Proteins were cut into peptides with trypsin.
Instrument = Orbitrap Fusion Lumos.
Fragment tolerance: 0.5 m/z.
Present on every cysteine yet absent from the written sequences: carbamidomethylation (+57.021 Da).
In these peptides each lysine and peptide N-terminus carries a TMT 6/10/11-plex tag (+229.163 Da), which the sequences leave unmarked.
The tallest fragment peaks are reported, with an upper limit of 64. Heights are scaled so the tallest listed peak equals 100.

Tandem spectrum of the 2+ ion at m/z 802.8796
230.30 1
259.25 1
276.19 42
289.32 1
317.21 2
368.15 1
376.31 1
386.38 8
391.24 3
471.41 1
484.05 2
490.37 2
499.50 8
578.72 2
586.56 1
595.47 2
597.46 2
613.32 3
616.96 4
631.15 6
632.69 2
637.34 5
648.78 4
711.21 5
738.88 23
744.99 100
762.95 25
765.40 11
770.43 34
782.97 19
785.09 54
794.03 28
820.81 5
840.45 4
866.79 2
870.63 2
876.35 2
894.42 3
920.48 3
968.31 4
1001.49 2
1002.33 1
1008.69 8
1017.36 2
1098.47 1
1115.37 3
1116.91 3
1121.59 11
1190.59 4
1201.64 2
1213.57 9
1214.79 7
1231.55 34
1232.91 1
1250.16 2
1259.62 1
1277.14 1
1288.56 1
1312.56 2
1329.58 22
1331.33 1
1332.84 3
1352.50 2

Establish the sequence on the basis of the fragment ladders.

The precursor's neutral mass is 1603.745 Da, given m/z 802.8796 and charge 2+.

y ladder, starting at 19.018 for water plus a proton, read from the C-terminus:
y2 276.19: +257.17 = a gap (could be A + W, or C(+57.02) + P, or E + Q, or R + T, in either order)
y3 391.24: +115.05 = D
y5 637.34: +246.10 = a gap (could be D + M, or F + V, or M(+15.99) + V, in either order)
y6 765.40: +128.06 = Q
y7 894.42: +129.02 = E
y8 1008.69: +114.27 = N
y9 1121.59: +112.90 = L/I
Last y -> MH+ (whole peptide): 483.16 = a stretch of undetermined residues

In the b series, reading runs from the N-terminus and begins at a proton (1.007):
b1 317.21: +316.20 = S with the terminal +229.16
b(n) 711.21: +394.00 = a stretch of undetermined residues
b(n) 840.45: +129.24 = E
b(n) 968.31: +127.86 = Q
b(n) 1115.37: +147.06 = F
b(n) 1329.58: +214.21 = a gap (could be D + V, or L/I + T, in either order)
Step from the last b ion to MH+ less water: 257.16 = a gap (could be A + W, or C(+57.02) + P, or E + Q, or R + T, in either order)

Between the cleavages of b 317.21 and y 1121.59, by the precursor mass: 166.96 = a stretch of undetermined residues
Between the cleavages of b 1115.37 and y 391.24, by the precursor mass: 99.15 = V

Reading, N- to C-terminus: S<166.96>LNEQFVD<257.17> (unresolved stretches are given as masses). Each L may be isoleucine.

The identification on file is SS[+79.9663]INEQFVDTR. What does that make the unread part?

166.96 = S[+79.9663] (calculated 166.998)
257.17 = TR (calculated 257.149)
Peptide mass: 1603.745 Da (calculated).

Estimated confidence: 98%
Ion assignments:
276.19 y2
391.24 y3
637.34 y5
765.40 y6
894.42 y7
1008.69 y8
1121.59 y9
317.21 b1
711.21 b4
840.45 b5
968.31 b6
1115.37 b7
1329.58 b9
1190.59 y10-H3PO4
386.38 b2-H3PO4
499.50 b3-H3PO4
613.32 b4-H3PO4
870.63 b6-H3PO4
1231.55 b9-H3PO4
1332.84 b10-H3PO4
794.03 p-H2O++